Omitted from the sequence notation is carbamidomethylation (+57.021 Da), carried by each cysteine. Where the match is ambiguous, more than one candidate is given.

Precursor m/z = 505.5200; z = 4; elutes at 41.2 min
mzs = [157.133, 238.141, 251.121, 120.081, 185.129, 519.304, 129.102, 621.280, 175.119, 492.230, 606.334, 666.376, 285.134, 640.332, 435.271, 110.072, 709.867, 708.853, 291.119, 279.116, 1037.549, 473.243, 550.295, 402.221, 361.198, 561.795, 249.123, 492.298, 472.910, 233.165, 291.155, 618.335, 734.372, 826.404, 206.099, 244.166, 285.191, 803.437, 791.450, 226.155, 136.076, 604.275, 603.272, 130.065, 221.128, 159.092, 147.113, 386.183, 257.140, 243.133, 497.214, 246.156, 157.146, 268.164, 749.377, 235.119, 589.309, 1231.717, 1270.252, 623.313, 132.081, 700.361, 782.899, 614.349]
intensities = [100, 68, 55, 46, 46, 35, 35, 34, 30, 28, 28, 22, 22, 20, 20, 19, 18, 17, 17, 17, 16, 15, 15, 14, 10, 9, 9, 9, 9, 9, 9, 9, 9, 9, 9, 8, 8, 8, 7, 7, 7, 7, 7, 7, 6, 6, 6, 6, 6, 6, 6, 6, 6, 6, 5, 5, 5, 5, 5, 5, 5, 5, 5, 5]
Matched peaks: 110.07 -> Imm-H | 120.08 -> Imm-F | 157.13 -> a2 | 159.09 -> Imm-W | 175.12 -> y1 | 185.13 -> b2 | 238.14 -> y4-17^2+ | 246.16 -> y2 | 257.14 -> internal FH-28 | 285.13 -> internal FH | 472.91 -> y13^3+ | 473.24 -> y13^3+ 13C | 492.30 -> y4 | 589.31 -> y5-17 | 606.33 -> y5 | 640.33 -> y12^2+ | 708.85 -> y13^2+ | 791.45 -> y7
Peptide: ALALSFHGWSGTGKNFVAR (confidence 0.90)
Molecular formula: C93H139N27O24 | Precursor mass error: +1.1 ppm | Bonds covered: 8 of 18 | Protein match: Torsin-3A (TOR3A, Q9H497) | Order taken from the database: A1-L2, A3-F6, G8-T12, G13-K14, F16-V17

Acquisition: organism=Homo sapiens. The protease here was trypsin. The fragmentation method was HCD.